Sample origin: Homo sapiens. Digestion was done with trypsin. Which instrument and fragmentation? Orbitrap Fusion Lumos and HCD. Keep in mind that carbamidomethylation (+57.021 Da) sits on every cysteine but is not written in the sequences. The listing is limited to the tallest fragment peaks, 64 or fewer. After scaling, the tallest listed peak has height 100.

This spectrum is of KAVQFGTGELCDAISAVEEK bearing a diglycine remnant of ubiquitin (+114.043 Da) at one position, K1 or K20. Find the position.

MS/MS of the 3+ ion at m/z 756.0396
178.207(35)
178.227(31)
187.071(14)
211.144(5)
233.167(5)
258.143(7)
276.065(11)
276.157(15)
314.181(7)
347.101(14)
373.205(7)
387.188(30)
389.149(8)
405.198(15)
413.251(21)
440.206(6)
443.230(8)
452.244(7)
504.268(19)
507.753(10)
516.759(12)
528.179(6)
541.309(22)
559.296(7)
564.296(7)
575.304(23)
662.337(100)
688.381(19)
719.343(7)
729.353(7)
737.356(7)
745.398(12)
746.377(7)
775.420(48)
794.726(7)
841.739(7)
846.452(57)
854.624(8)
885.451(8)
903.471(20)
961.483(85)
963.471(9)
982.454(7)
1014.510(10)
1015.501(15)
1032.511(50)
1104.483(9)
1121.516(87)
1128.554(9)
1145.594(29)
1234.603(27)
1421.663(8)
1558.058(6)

The position is K1, as in K(+114.04)AVQFGTGELCDAISAVEEK. Ion(s) y6 at 662.337, y9 at 961.483 and y10 at 1121.516: match for K1, no match for K20.

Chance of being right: 99%
Fragment annotation: y2 = 276.16, y3 = 405.20, y4 = 504.27, y5 = 575.30, y6 = 662.34, y7 = 775.42, y9 = 961.48, y10 = 1121.52, y11 = 1234.60, b2 = 314.18, b3 = 413.25, b4 = 541.31, b5 = 688.38, b6 = 745.40, b6++ = 373.21, b7 = 846.45, b8 = 903.47, b8++ = 452.24, b9 = 1032.51, b9++ = 516.76, b10 = 1145.59, y2-H2O = 258.14, y3-H2O = 387.19, y10-NH3 = 1104.48, b8-H2O = 885.45, b8-H2O++ = 443.23, b9-H2O = 1014.51, b9-H2O++ = 507.75, b10-NH3 = 1128.55, b10-H2O++ = 564.30, internal GE = 187.07, internal CD = 276.07, internal CDA = 347.10, internal LCD = 389.15